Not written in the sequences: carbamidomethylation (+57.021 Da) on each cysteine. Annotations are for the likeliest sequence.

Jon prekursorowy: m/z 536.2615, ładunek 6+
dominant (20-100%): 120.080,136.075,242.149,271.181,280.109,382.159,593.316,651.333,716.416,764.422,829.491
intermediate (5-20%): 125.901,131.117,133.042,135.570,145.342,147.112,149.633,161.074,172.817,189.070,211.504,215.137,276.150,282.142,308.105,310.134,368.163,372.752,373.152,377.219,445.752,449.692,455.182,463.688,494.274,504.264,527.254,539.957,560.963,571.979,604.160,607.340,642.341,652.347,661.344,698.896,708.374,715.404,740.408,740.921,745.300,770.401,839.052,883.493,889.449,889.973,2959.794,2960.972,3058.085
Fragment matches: 271.181 [y4^2] | 377.219 [y6^2 +PD] | 445.752 [y7^2 +H] | 698.896 [y11^2] | 560.963 [y13^3 +HM(ox)] | 593.316 [y14^3 +P] | 642.341 [y15^3 +F] | 661.344 [y16^3 +G] | 310.134 [b5^2] | 382.159 [b7^2 +GS] | 463.688 [b8^2 +Y] | 745.300 [b7-18] | 373.152 [b7-18^2] | 455.182 [b8-17^2] | 368.163 [internal-YFG] | 120.080 [Imm-F] | 136.075 [Imm-Y]
ID: HQHTDGSYFGTGFPHM(ox)LFFVHPDLRPR
Match probability: 90%
Mods: oxidation on M16 | Calculated monoisotopic mass: 3211.5199 Da | Share of listed intensity explained: 42% | Bond coverage: 11 of 26 | Protein: Casein kinase II subunit beta (kin-10, P28548) | Location: 150-176 | Species: Caenorhabditis elegans | Residues whose order the peaks leave open: H1-D5, G6-S7, F9-T11, H15-M16, L17-V20, P22-D23, L24-R27

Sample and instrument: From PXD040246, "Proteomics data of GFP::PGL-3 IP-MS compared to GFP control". Taxonomy: Caenorhabditis elegans. Recorded for this sample: material: embryos; treatment: heat stress (26 °C); extract: GFP-Trap immunoprecipitation. The peptides come from proteins digested with trypsin. Precursors were fragmented using HCD; instrument: Orbitrap Exploris 480.